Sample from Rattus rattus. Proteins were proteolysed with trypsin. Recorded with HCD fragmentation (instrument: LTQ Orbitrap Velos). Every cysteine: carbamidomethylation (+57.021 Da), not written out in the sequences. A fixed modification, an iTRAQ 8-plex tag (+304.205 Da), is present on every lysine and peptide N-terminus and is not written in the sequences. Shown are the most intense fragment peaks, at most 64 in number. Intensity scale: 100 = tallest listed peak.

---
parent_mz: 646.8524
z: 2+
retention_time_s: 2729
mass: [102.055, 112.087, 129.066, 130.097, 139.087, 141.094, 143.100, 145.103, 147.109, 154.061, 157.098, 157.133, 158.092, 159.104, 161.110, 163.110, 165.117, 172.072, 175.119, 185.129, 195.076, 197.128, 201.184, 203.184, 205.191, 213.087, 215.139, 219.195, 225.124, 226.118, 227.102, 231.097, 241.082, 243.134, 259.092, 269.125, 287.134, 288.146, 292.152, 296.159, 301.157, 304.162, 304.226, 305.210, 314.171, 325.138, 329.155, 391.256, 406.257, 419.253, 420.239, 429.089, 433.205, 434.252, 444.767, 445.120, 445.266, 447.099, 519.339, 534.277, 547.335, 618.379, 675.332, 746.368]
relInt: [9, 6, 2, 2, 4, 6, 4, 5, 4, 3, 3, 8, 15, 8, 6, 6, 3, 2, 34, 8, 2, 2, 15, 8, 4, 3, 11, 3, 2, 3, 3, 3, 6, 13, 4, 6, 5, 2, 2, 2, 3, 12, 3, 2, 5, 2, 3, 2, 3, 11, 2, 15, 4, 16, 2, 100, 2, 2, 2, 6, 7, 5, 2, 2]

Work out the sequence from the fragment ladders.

Precursor (2+) at m/z 646.8524: neutral mass 1291.690 Da.

The y ions, taken from the C-terminus, build up from water plus a proton (19.018):
y1 175.119: +156.101 = R
y2 304.162: +129.043 = E
y3 433.205: +129.043 = E
y5 675.332: +242.127 = a gap consistent with E + L/I
y6 746.368: +71.036 = A
Intact peptide (MH+) less the final y ion: 546.33 = a gap consistent with E + L/I, after taking off the terminal +304.21

b ladder as read from the N-terminus, with a proton (1.007) as the base:
b1 434.252: +433.245 = E with the terminal +304.21
b2 547.335: +113.083 = L/I
b3 618.379: +71.044 = A

So far the sequence reads ELA(242.127 Da)EER, with masses in place of the unread parts. Each L may be isoleucine.

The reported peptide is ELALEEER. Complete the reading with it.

242.127: LE, 242.127 by calculation
Calculated mass 1291.693 Da; observed 1291.690 Da.

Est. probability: 99%
Matched peaks:
  175.119 y1
  304.162 y2
  433.205 y3
  675.332 y5
  746.368 y6
  434.252 b1
  547.335 b2
  618.379 b3
  158.092 y1-NH3
  287.134 y2-NH3
  406.257 a1
  519.339 a2
  296.159 internal ALE-H2O
  314.171 internal ALE
  102.055 immonium E
  112.087 immonium R-NH3
  305.210 cleaved tag